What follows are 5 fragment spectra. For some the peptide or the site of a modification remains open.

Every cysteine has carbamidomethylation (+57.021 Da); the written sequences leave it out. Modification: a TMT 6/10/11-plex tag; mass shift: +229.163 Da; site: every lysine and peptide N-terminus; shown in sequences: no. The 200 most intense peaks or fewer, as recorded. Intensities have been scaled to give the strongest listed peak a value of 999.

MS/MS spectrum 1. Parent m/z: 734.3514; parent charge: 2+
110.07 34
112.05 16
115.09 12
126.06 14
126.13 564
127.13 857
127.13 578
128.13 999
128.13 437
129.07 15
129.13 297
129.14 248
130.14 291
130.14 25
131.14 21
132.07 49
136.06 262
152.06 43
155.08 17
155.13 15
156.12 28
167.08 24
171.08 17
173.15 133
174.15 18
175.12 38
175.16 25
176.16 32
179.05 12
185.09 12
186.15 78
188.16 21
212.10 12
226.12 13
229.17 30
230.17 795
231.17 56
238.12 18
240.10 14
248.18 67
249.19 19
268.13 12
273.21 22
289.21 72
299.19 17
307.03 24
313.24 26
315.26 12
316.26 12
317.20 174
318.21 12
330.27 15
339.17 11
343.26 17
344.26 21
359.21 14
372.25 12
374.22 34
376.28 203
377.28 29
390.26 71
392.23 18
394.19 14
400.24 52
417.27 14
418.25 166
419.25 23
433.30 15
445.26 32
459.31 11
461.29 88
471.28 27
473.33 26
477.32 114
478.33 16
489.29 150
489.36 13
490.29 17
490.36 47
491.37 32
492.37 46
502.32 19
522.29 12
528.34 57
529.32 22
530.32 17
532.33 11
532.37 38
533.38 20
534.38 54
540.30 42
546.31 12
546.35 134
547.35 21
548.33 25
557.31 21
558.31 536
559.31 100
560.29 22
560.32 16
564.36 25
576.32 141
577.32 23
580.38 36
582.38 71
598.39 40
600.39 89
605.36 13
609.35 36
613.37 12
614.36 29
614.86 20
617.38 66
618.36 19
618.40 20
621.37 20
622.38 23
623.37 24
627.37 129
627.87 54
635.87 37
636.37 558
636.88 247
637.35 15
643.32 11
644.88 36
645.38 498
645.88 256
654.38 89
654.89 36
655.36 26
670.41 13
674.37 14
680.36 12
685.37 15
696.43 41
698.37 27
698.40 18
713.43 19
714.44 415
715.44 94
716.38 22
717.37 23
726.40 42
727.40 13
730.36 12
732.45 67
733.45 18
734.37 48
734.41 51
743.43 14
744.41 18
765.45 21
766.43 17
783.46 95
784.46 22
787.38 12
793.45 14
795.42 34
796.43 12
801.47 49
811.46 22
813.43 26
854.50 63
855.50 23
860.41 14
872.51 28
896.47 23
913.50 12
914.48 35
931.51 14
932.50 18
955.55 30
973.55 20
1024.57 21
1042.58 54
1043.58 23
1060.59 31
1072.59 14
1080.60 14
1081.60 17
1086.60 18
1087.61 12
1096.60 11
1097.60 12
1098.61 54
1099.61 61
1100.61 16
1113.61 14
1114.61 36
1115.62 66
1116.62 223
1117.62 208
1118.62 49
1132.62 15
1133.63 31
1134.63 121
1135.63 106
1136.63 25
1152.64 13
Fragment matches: 376.28 y1, 477.32 y2, 317.20 b1, 418.25 b2, 489.29 b3, 459.31 y2-H2O, 546.35 y3-H3PO4, 617.38 y4-H3PO4, 714.44 y5-H3PO4, 400.24 b2-H2O, 471.28 b3-H2O, 558.31 b4-H3PO4, 655.36 b5-H3PO4, 726.40 b6-H3PO4, 289.21 a1, 390.26 a2, 461.29 a3, 230.17 tag ion, 126.13 reporter ion, 127.13 reporter ion, 127.13 reporter ion, 128.13 reporter ion, 128.13 reporter ion, 129.13 reporter ion, 129.14 reporter ion, 130.14 reporter ion, 130.14 reporter ion, 131.14 reporter ion, 231.17 tag ion isotope, 318.21 b1 isotope, 377.28 y1 isotope, 419.25 b2 isotope, 478.33 y2 isotope, 490.29 b3 isotope, 547.35 y3-H3PO4 isotope, 559.31 b4-H3PO4 isotope, 560.32 b4-H3PO4 2nd isotope, 618.40 y4-H3PO4 isotope, 715.44 y5-H3PO4 isotope, 727.40 b6-H3PO4 isotope
Best hit: STAS[Phospho]PAS[Phospho]TK (confidence 0.90); STAS[Phospho]PAST[Phospho]K (confidence 0.05)
Precursor error: +3.9 ppm
Cleavages seen: 5 of 8
Order taken from the database: S4-S7

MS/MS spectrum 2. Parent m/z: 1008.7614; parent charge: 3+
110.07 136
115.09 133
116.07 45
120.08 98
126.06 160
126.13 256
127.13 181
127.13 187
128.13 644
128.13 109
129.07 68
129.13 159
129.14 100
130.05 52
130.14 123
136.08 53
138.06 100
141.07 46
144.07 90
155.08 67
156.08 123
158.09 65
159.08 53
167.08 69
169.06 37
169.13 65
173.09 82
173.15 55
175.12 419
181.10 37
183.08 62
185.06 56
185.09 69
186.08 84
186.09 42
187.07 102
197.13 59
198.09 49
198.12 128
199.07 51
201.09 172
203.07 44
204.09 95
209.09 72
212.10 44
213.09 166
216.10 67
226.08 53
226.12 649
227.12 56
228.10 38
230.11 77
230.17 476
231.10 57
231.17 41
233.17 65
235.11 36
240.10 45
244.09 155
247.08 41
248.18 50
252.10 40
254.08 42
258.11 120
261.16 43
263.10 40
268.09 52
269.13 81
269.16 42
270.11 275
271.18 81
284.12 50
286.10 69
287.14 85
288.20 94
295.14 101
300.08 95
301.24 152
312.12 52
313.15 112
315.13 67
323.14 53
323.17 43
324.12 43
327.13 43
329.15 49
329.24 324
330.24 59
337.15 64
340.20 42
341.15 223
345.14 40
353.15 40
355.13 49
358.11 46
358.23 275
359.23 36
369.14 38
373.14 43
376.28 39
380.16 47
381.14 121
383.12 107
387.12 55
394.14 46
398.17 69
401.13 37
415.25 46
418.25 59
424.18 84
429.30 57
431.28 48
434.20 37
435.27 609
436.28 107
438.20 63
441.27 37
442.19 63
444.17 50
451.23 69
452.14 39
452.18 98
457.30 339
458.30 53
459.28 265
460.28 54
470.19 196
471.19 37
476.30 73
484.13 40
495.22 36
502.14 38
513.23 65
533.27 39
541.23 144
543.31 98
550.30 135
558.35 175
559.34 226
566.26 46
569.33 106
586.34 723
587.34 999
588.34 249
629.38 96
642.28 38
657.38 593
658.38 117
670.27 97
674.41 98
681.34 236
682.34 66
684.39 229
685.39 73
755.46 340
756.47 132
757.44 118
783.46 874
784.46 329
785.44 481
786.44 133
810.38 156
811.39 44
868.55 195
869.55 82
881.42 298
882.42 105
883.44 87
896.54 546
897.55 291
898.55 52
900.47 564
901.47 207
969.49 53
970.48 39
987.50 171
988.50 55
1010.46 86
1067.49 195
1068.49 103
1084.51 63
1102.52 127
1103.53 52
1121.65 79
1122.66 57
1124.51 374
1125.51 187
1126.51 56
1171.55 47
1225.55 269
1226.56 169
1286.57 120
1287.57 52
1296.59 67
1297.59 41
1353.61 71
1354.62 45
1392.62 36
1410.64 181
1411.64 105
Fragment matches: 175.12 y1, 288.20 y2, 435.27 y3, 550.30 y4, 681.34 y5, 810.38 y6, 881.42 y7, 1010.46 y8, 1067.49 y9, 1124.51 y10, 1225.55 y11, 1296.59 y12, 1353.61 y13, 1410.64 y14, 329.24 b1, 457.30 b2, 586.34 b3, 657.38 b4, 785.44 b5, 900.47 b6, 987.50 b7, 1102.52 b8, 158.09 y1-NH3, 271.18 y2-NH3, 418.25 y3-NH3, 533.27 y4-NH3, 1392.62 y14-H2O, 883.44 b6-NH3, 969.49 b7-H2O, 1084.51 b8-H2O, 1171.55 b9-H3PO4, 1286.57 b10-H3PO4, 301.24 a1, 429.30 a2, 558.35 a3, 629.38 a4, 757.44 a5, 129.07 int GA, 141.07 int TG-H2O, 155.08 int AT-H2O, 159.08 int TG, 169.06 int EG-H2O, 173.09 int AT, 183.08 int EA-H2O, 185.06 int DS-H2O, 186.09 int GGA, 187.07 int EG, 198.09 int TGG-H2O, 201.09 int EA, 203.07 int DS, 212.10 int GAT-H2O, 213.09 int TE-H2O, 216.10 int TGG, 230.11 int GAT, 231.10 int TE, 233.17 int FL-CO, 235.11 int DF-CO, 240.10 int QE-H2O, 244.09 int QD, 247.08 int MD, 258.11 int QE, 261.16 int FL, 263.10 int DF, 287.14 int GGAT, 315.13 int AQD, 329.15 int QEA, 345.14 int TEGG, 394.14 int MDF, 444.17 int EAQD, 120.08 immonium F, 230.17 tag ion, 126.13 reporter ion, 127.13 reporter ion, 127.13 reporter ion, 128.13 reporter ion, 128.13 reporter ion, 129.13 reporter ion, 129.14 reporter ion, 130.14 reporter ion, 231.17 tag ion isotope, 436.28 y3 isotope, 458.30 b2 isotope, 658.38 b4 isotope, 682.34 y5 isotope, 786.44 b5 isotope, 811.39 y6 isotope, 882.42 y7 isotope, 901.47 b6 isotope, 970.48 b7-H2O isotope, 988.50 b7 isotope, 1068.49 y9 isotope, 1103.53 b8 isotope, 1125.51 y10 isotope, 1126.51 y10 2nd isotope, 1226.56 y11 isotope, 1287.57 b10-H3PO4 isotope, 1297.59 y12 isotope, 1354.62 y13 isotope, 1411.64 y14 isotope
Best hit: VQEAQDSDS[Phospho]DTEGGATGGEAEMDFLR (confidence 0.70); VQEAQDSDSDT[Phospho]EGGATGGEAEMDFLR (confidence 0.30)
Taxon: Mus musculus

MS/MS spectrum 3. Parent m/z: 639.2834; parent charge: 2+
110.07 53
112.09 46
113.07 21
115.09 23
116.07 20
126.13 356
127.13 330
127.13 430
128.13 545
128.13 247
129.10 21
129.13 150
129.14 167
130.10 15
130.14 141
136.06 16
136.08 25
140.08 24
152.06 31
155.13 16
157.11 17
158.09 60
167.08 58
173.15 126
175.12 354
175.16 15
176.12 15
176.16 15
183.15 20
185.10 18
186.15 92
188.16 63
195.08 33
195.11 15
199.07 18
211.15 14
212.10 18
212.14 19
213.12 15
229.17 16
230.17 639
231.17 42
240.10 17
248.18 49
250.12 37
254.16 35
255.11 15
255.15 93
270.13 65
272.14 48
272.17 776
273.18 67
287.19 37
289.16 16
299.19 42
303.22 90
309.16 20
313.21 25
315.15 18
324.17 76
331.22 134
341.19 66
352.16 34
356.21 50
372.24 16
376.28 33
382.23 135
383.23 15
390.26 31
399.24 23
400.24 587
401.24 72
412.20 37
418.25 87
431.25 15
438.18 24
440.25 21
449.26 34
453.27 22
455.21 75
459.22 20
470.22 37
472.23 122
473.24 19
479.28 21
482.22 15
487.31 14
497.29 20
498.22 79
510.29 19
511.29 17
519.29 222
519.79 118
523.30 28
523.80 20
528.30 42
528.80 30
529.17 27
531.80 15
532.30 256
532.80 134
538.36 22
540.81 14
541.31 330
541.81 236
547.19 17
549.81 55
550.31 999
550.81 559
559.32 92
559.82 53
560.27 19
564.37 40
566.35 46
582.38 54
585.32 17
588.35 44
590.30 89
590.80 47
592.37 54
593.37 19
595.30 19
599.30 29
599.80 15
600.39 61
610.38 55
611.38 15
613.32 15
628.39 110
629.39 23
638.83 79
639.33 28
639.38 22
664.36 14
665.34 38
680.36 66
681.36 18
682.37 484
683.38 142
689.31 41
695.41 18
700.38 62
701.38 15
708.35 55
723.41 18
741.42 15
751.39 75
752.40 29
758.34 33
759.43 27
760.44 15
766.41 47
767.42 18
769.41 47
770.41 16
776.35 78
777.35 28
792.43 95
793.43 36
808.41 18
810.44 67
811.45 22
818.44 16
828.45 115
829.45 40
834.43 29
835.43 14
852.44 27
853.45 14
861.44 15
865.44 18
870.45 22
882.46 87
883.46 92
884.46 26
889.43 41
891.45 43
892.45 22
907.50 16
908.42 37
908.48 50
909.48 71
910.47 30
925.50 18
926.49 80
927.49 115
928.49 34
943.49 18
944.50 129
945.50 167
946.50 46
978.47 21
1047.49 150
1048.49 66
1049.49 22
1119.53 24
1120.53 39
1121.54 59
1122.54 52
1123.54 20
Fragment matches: 175.12 y1, 272.17 y2, 331.22 b1, 498.22 b2, 708.35 b4, 157.11 y1-H2O, 158.09 y1-NH3, 254.16 y2-H2O, 255.15 y2-NH3, 341.19 y3-H3PO4, 472.23 y4-H3PO4, 585.32 y5-H3PO4, 682.37 y6-H3PO4, 400.24 b2-H3PO4, 497.29 b3-H3PO4, 610.38 b4-H3PO4, 741.42 b5-H3PO4, 908.42 b6-H3PO4, 303.22 a1, 470.22 a2, 680.36 a4, 590.30 precursor-H3PO4++, 112.09 immonium R-NH3, 230.17 tag ion, 126.13 reporter ion, 127.13 reporter ion, 127.13 reporter ion, 128.13 reporter ion, 128.13 reporter ion, 129.13 reporter ion, 129.14 reporter ion, 130.14 reporter ion, 176.12 y1 isotope, 231.17 tag ion isotope, 273.18 y2 isotope, 401.24 b2-H3PO4 isotope, 473.24 y4-H3PO4 isotope, 590.80 precursor-H3PO4++ isotope, 611.38 b4-H3PO4 isotope, 681.36 a4 isotope, 683.38 y6-H3PO4 isotope
Best hit: TS[Phospho]PIMS[Phospho]PR (confidence 0.98)
Precursor error: +2.5 ppm
Cleavages seen: 5 of 7
Taxon: Mus musculus
Order taken from the database: P3-I4, M5-S6

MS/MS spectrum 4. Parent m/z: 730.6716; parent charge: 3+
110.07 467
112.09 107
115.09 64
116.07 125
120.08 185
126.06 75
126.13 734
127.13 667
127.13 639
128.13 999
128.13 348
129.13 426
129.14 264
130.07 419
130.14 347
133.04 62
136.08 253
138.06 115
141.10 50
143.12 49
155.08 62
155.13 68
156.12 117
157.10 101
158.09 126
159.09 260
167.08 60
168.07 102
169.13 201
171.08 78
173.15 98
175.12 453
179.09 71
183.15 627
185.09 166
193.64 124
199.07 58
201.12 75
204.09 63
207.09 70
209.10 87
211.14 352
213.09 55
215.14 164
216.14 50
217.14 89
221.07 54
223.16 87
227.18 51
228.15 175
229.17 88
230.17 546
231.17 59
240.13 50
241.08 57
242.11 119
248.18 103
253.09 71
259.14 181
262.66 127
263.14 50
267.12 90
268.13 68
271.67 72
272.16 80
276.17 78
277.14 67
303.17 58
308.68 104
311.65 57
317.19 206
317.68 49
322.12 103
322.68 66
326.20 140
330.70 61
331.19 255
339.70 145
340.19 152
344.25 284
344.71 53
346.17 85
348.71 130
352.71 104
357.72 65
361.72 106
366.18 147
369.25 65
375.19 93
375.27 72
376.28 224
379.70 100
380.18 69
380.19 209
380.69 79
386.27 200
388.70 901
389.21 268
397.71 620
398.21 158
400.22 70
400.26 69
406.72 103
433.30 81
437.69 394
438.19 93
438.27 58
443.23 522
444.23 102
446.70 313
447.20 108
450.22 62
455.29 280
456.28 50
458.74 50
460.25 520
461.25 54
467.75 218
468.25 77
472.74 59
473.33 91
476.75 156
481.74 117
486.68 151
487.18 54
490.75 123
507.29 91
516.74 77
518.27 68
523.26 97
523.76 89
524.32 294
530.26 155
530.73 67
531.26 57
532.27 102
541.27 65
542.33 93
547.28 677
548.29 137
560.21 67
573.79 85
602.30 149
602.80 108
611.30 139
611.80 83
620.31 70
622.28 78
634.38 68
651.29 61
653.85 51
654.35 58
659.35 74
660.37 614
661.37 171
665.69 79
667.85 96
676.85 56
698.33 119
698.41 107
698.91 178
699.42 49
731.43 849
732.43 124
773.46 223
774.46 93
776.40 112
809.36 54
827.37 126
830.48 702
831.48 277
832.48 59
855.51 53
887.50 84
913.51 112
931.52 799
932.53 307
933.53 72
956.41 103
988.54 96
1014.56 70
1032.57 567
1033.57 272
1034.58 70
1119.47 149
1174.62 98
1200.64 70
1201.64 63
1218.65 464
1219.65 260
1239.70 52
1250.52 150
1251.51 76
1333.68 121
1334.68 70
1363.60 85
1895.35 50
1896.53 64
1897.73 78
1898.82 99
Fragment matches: 175.12 y1, 276.17 y2, 460.25 y4, 547.28 y5, 660.37 y6, 773.46 y7, 830.48 y8, 931.52 y9, 1032.57 y10, 1218.65 y11, 1333.68 y12, 386.27 b1, 193.64 b1++, 277.14 b2++, 486.68 b5++, 158.09 y1-NH3, 259.14 y2-NH3, 346.17 y3-NH3, 443.23 y4-NH3, 530.26 y5-NH3, 913.51 y9-H2O, 1014.56 y10-H2O, 1200.64 y11-H2O, 455.29 b2-H3PO4, 228.15 b2-H3PO4++, 311.65 b3-H3PO4++, 380.18 b4-H3PO4++, 437.69 b5-H3PO4++, 530.73 b6-H3PO4++, 157.10 int SP-CO, 167.08 int SP-H2O, 185.09 int SP, 201.12 int LS, 227.18 int LL, 253.09 int HD, 272.16 int TGL, 110.07 immonium H, 112.09 immonium R-NH3, 159.09 immonium W, 230.17 tag ion, 126.13 reporter ion, 127.13 reporter ion, 127.13 reporter ion, 128.13 reporter ion, 128.13 reporter ion, 129.13 reporter ion, 129.14 reporter ion, 130.14 reporter ion, 231.17 tag ion isotope, 438.19 b5-H3PO4++ isotope, 444.23 y4-NH3 isotope, 461.25 y4 isotope, 487.18 b5++ isotope, 531.26 y5-NH3 isotope, 548.29 y5 isotope, 661.37 y6 isotope, 774.46 y7 isotope, 831.48 y8 isotope, 832.48 y8 2nd isotope, 932.53 y9 isotope, 933.53 y9 2nd isotope, 1033.57 y10 isotope, 1034.58 y10 2nd isotope, 1201.64 y11-H2O isotope, 1219.65 y11 isotope, 1334.68 y12 isotope
Best hit: RS[Phospho]S[Phospho]HDWTTGLLSPSTR (confidence 0.98)
Precursor error: +2.7 ppm
Cleavages seen: 13 of 15
Taxon: Mus musculus
Order taken from the database: S3-H4, P13-S14

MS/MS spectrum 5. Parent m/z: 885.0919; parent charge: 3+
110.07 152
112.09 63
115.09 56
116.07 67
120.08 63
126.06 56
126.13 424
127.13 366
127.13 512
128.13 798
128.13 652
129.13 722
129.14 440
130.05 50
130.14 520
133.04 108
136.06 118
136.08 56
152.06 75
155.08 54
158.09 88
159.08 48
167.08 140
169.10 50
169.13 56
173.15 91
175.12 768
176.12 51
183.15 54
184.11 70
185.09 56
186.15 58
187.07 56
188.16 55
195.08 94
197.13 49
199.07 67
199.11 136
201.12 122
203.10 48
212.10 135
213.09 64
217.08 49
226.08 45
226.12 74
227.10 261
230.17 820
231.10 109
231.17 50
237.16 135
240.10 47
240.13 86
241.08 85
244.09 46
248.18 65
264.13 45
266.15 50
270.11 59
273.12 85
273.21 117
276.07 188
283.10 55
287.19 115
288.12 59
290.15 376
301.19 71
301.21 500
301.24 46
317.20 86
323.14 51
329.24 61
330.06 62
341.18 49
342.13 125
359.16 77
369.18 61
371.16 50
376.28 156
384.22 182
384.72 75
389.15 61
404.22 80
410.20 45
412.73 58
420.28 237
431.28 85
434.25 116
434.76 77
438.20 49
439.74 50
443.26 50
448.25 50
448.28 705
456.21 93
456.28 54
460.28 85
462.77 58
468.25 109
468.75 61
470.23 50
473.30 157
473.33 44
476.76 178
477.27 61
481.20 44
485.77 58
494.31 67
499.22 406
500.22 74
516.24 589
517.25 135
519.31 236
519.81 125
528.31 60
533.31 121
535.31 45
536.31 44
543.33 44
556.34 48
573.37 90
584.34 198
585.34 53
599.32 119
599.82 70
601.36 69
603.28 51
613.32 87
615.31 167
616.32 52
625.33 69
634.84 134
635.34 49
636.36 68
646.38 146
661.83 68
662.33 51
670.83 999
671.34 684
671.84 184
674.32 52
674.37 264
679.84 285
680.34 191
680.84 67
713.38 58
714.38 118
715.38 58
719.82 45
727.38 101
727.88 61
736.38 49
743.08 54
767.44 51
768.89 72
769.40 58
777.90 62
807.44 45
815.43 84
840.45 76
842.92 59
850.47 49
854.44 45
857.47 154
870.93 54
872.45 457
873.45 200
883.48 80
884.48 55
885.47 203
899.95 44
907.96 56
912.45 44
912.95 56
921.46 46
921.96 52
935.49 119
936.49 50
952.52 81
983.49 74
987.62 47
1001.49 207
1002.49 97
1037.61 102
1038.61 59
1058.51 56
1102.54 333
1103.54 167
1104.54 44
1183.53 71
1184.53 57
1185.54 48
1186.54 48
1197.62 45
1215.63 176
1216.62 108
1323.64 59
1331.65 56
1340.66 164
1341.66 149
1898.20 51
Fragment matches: 175.12 y1, 290.15 y2, 516.24 y4, 615.31 y5, 714.38 y6, 815.43 y7, 872.45 y8, 1001.49 y9, 1102.54 y10, 1215.63 y11, 317.20 b1, 473.30 b2, 237.16 b2++, 601.36 b3, 301.19 b3++, 719.82 b11++, 158.09 y1-NH3, 273.12 y2-NH3, 499.22 y4-NH3, 854.44 y8-H2O, 983.49 y9-H2O, 1197.62 y11-H2O, 456.28 b2-NH3, 584.34 b3-NH3, 767.44 b5-H3PO4, 384.22 b5-H3PO4++, 412.73 b6-H3PO4++, 448.25 b7-H3PO4++, 952.52 b8-H3PO4, 476.76 b8-H3PO4++, 533.31 b9-H3PO4++, 613.32 b10-H3PO4++, 1340.66 b11-H3PO4, 670.83 b11-H3PO4++, 727.38 b12-H3PO4++, 777.90 b13-H3PO4++, 870.93 b15-H3PO4++, 921.46 b16-H3PO4++, 573.37 a3, 159.08 int GT, 169.13 int VP-CO, 187.07 int EG, 197.13 int VP, 199.11 int PE-CO, 201.12 int TV, 203.10 int TE-CO, 213.09 int TE-H2O, 226.12 int QP, 227.10 int PE, 231.10 int TE, 270.11 int TEG-H2O, 276.07 int CD, 288.12 int TEG, 342.13 int PED, 389.15 int LCD, 112.09 immonium R-NH3, 133.04 immonium C(cam), 230.17 tag ion, 126.13 reporter ion, 127.13 reporter ion, 127.13 reporter ion, 128.13 reporter ion, 128.13 reporter ion, 129.13 reporter ion, 129.14 reporter ion, 130.14 reporter ion, 176.12 y1 isotope, 231.17 tag ion isotope, 384.72 b5-H3PO4++ isotope, 477.27 b8-H3PO4++ isotope, 500.22 y4-NH3 isotope, 517.25 y4 isotope, 585.34 b3-NH3 isotope, 616.32 y5 isotope, 671.34 b11-H3PO4++ isotope, 671.84 b11-H3PO4++ 2nd isotope, 715.38 y6 isotope, 727.88 b12-H3PO4++ isotope, 873.45 y8 isotope, 921.96 b16-H3PO4++ isotope, 1002.49 y9 isotope, 1103.54 y10 isotope, 1104.54 y10 2nd isotope, 1216.62 y11 isotope, 1341.66 b11-H3PO4 isotope
Best hit: SRQPS[Phospho]GAGLCDITEGTVVPEDR (confidence 0.99)
Precursor error: +4.6 ppm
Cleavages seen: 13 of 21
Taxon: Mus musculus
Order taken from the database: P4-D11, P19-E20

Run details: Taxonomy: Mus musculus. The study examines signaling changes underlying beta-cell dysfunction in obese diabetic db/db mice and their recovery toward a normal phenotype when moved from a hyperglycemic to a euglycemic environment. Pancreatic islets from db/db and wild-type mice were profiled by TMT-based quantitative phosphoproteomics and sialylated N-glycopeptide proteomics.